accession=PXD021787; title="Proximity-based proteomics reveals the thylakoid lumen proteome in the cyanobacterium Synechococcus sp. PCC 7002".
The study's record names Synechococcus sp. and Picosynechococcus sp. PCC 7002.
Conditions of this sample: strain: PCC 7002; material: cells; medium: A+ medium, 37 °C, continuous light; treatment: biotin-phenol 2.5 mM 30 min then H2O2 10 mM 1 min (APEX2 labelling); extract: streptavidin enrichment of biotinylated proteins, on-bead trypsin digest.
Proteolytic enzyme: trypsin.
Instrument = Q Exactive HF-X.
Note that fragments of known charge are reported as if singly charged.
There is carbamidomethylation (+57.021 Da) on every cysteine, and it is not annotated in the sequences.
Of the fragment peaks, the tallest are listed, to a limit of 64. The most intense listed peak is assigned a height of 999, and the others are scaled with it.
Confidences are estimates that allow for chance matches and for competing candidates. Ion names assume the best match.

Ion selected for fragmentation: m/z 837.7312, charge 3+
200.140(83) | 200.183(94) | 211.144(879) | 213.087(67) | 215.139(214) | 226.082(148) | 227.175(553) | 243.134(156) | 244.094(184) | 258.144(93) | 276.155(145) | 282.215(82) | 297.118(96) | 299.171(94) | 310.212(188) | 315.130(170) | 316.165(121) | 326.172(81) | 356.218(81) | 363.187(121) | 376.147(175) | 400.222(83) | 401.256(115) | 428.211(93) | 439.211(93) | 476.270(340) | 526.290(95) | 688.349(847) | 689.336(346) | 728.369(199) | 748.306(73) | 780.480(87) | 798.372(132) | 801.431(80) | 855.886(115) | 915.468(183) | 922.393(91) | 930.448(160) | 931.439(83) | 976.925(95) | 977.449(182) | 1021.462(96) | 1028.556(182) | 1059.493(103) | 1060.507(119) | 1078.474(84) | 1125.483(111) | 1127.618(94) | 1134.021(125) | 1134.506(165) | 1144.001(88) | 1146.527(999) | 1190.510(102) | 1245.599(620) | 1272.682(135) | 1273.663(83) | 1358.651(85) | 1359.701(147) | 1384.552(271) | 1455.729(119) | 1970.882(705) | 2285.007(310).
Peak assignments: 276.155 y2 +EK, 363.187 y3 +S, 476.270 y4 +L, 688.349 y6 +PD, 801.431 y7 +I, 915.468 y8 +N, 1028.556 y9 +L, 1127.618 y10 +V, 798.372 y14^2, 855.886 y15^2 +D, 1970.882 y17 +PY, 1021.462 y18^2 +A, 1078.474 y19^2 +N, 2285.007 y20 +E, 227.175 b2 +II, 356.218 b3 +E, 1384.552 b12, 258.144 y2-H2O, 211.144 int. IP, 213.087 int. PD, 215.139 int. IE-CO, 226.082 int. EN-H2O, 243.134 int. IE, 244.094 int. EN, 297.118 int. ENA-H2O, 315.130 int. ENA, 326.172 int. IPD, 376.147 int. PYD, 428.211 int. IENA
Proposed sequence: IIENAPYDSVEDVLNIPDLSEK and a calcium ion in place of two protons (+37.947 Da), position not fixed by the fragments [90%]
From protein: Photosystem II extrinsic protein U (psbU, P74765)
Neutral mass: 2510.172 Da